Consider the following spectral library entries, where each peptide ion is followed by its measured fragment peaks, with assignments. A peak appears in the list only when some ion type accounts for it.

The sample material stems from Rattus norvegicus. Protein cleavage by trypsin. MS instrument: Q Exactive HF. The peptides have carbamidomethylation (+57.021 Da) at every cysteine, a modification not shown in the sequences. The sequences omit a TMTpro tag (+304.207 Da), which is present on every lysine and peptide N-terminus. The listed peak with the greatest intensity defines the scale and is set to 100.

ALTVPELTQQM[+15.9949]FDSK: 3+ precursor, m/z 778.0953
1) 120.081 = 11 (Imm-F)
2) 199.108 = 5 (PE-CO internal)
3) 212.103 = 3 (TQ-H2O internal)
4) 227.103 = 20 (PE internal)
5) 230.114 = 6 (TQ internal)
6) 257.125 = 4 (QQ internal)
7) 276.102 = 3 (QM[+15.9949] internal)
8) 305.215 = 6 (tag ion)
9) 340.187 = 9 (PEL internal)
10) 348.257 = 4 (a1)
11) 358.172 = 4 (TQQ internal)
12) 376.252 = 11 (b1)
13) 441.234 = 3 (PELT internal)
14) 451.320 = 20 (y1)
15) 489.336 = 13 (b2)
16) 538.352 = 35 (y2)
17) 572.373 = 14 (b3-H2O)
18) 590.384 = 44 (b3)
19) 653.380 = 32 (y3)
20) 661.458 = 10 (a4)
21) 671.442 = 30 (b4-H2O)
22) 689.452 = 100 (b4)
23) 782.440 = 4 (y4-H2O)
24) 800.448 = 38 (y4)
25) 883.485 = 15 (y5-CH4SO)
26) 915.549 = 36 (b6)
27) 947.483 = 13 (y5)
28) 1011.544 = 7 (y6-CH4SO)
29) 1028.632 = 14 (b7)
30) 1057.531 = 6 (y6-H2O)
31) 1058.517 = 4 (y6-NH3)
32) 1075.542 = 5 (y6)
33) 1111.670 = 5 (b8-H2O)
34) 1129.679 = 11 (b8)
35) 1185.588 = 3 (y7-H2O)
36) 1385.793 = 4 (b10)
37) 1514.812 = 15 (b11-H2O)
ID confidence: firm